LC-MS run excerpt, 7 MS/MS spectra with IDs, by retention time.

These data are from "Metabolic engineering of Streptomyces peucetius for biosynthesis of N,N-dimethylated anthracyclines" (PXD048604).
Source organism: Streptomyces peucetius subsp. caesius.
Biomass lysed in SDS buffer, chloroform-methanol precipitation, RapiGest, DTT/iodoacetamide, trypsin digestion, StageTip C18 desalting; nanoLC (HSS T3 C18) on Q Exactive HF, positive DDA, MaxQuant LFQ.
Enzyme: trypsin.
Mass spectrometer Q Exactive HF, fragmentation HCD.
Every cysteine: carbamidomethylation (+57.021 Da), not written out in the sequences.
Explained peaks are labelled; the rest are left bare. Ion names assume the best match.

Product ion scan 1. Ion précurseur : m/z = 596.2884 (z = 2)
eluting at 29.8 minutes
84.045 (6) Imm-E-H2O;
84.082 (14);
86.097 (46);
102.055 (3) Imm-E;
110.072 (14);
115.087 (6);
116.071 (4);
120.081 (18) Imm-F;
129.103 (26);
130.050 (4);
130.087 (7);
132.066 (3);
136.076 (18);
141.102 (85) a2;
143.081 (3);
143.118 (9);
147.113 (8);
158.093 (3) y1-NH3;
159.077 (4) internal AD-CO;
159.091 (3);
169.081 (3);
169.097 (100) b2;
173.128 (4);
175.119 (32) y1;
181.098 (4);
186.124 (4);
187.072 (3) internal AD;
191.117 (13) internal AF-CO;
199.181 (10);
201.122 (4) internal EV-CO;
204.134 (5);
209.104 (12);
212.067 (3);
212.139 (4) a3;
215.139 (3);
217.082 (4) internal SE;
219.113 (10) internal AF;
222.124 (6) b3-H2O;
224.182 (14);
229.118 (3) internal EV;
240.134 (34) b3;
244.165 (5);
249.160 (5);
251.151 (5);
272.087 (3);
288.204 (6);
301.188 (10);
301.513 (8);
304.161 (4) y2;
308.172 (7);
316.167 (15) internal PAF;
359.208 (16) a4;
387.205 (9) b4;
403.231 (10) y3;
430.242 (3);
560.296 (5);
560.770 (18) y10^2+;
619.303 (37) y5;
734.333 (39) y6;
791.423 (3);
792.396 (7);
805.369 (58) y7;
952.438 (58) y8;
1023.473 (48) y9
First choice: APAFADSEVER
P(correct): 0.99
Calculated mass: 1190.5568 Da | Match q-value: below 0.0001 | Order not fixed by the main ion series: S7-E8

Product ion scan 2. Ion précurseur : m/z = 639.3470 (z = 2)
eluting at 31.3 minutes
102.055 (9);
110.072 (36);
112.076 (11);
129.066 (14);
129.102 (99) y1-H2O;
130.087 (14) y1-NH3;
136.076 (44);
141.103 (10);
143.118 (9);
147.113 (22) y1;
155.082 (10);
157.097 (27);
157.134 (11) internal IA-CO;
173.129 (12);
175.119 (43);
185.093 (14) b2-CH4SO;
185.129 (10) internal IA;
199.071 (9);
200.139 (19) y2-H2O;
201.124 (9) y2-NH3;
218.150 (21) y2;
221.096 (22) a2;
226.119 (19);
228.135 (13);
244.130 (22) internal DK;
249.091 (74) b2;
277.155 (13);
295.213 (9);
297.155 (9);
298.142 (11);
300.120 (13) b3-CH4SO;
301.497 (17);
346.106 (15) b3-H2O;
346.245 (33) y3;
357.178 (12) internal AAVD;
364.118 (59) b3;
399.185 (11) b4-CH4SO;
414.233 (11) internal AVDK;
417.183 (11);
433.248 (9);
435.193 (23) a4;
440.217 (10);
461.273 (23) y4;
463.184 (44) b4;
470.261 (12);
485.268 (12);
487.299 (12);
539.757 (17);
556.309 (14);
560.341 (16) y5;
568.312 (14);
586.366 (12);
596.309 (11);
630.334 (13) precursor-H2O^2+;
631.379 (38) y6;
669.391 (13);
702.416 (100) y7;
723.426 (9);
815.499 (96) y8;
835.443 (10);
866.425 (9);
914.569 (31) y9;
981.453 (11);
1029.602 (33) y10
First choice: M[Oxidation]TDVIAAVDKAK
P(correct): 0.99
Calculated mass: 1276.6697 Da | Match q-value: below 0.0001 | Order not fixed by the main ion series: M1-T2

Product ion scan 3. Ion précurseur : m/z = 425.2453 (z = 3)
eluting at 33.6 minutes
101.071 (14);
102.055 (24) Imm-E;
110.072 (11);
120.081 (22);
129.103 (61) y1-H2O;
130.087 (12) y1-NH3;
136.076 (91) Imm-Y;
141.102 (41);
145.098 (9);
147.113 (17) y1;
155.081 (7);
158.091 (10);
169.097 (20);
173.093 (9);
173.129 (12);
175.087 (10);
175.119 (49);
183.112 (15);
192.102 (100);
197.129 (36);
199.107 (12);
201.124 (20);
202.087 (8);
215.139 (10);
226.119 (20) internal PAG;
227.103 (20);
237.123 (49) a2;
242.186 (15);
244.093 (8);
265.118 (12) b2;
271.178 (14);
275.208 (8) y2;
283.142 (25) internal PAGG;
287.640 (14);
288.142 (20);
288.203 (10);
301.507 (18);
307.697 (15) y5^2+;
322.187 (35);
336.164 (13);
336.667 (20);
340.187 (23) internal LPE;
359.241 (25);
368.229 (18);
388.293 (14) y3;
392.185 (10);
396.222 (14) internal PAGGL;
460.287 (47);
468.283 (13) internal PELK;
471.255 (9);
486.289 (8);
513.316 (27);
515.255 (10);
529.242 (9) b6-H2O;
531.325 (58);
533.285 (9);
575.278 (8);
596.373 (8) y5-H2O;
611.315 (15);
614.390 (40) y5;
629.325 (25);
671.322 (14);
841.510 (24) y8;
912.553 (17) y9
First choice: YTPAGGLPELKK
P(correct): 0.99
Calculated mass: 1272.7078 Da | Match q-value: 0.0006 | Order not fixed by the main ion series: Y1-T2, G5-L7, P8-E9

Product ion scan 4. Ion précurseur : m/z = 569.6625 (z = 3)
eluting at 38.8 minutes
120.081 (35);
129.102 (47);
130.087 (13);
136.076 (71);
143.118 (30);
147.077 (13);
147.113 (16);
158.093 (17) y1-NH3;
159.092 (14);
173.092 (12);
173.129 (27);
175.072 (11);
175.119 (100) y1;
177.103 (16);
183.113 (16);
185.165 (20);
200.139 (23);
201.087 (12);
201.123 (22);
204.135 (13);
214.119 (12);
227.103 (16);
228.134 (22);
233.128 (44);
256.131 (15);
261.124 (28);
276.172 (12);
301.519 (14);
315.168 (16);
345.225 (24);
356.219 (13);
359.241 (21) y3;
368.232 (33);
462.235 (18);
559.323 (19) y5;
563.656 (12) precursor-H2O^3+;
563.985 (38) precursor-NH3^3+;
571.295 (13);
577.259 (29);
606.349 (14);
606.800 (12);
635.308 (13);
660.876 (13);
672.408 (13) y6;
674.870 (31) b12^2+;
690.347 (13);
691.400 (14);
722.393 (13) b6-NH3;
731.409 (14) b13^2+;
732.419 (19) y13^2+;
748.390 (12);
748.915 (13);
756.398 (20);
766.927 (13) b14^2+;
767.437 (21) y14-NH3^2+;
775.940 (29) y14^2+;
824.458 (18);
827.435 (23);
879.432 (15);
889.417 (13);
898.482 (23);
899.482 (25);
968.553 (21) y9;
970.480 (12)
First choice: RSPLREPAQLAELAR
P(correct): 0.99
Calculated mass: 1705.9588 Da | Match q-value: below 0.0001 | Order not fixed by the main ion series: P3-E6, P7-Q9, A11-E12

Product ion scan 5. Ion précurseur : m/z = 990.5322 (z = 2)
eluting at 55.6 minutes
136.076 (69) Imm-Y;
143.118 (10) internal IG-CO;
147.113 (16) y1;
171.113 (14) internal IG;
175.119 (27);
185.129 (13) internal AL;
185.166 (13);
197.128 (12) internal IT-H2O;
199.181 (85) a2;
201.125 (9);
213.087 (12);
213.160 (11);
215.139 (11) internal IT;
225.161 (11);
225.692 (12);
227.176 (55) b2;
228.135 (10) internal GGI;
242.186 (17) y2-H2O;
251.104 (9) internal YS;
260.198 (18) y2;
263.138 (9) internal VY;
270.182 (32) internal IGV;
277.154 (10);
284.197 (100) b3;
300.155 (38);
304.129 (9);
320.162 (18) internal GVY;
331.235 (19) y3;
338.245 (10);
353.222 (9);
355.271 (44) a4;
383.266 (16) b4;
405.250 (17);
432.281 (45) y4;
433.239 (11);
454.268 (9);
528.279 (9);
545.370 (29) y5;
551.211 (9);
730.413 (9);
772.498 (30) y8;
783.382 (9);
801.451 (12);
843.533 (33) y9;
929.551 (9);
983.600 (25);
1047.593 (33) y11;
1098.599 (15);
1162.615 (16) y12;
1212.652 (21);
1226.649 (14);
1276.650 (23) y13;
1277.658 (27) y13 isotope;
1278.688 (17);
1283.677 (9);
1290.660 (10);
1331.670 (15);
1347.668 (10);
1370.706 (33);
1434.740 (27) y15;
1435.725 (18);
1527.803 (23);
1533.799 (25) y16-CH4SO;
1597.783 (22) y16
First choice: IIGVYSANDGM[Oxidation]AGGIITALK
P(correct): 0.99
Calculated mass: 1979.0398 Da | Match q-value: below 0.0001 | Order not fixed by the main ion series: S6-A7, G10-M11, G13-I15

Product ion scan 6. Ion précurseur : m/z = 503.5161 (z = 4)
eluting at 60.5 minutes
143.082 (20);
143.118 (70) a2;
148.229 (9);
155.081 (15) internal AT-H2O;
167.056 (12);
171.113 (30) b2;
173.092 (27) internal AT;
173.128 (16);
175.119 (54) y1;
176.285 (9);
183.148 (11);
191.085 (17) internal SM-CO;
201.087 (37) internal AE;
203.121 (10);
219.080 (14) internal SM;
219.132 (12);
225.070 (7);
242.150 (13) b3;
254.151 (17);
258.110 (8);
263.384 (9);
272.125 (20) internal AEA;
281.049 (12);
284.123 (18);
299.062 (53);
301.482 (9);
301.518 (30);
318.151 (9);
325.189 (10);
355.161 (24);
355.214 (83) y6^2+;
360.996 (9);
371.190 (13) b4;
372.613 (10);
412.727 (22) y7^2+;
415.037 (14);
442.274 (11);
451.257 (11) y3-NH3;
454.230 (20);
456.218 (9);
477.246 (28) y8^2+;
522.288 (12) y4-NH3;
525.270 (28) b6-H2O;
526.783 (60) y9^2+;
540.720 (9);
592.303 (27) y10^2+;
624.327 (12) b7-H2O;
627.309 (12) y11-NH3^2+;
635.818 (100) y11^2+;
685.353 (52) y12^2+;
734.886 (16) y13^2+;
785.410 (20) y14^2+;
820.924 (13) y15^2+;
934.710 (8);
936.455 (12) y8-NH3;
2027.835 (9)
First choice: AVAEATVVSMVEDAVAHRR
P(correct): 0.99
Calculated mass: 2010.0317 Da | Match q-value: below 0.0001 | Order not fixed by the main ion series: A1-V2, A14-R18

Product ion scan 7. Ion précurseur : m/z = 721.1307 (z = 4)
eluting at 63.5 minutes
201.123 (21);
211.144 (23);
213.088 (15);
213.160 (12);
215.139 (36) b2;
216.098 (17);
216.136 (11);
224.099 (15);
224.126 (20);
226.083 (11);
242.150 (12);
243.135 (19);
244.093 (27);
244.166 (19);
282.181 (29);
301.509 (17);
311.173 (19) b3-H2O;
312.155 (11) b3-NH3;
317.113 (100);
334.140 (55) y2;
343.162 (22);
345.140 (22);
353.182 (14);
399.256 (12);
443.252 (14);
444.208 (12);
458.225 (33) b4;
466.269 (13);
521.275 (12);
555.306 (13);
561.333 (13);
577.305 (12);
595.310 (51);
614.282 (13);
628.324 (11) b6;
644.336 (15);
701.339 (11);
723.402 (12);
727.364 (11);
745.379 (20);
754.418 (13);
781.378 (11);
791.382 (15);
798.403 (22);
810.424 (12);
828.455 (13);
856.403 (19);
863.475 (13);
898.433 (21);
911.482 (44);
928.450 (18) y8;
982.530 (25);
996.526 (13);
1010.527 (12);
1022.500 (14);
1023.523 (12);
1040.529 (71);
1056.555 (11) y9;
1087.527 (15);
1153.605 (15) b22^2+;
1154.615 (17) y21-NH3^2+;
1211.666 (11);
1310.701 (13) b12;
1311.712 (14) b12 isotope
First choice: ITNEVADVNRVVLDVTSKPPGTIEWE
P(correct): 0.90
Calculated mass: 2880.4869 Da | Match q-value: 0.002 | Order not fixed by the main ion series: I1-T2, N3-E4, V5-A6, D7-V12, L13-S17, P19-T22, I23-E24, W25-E26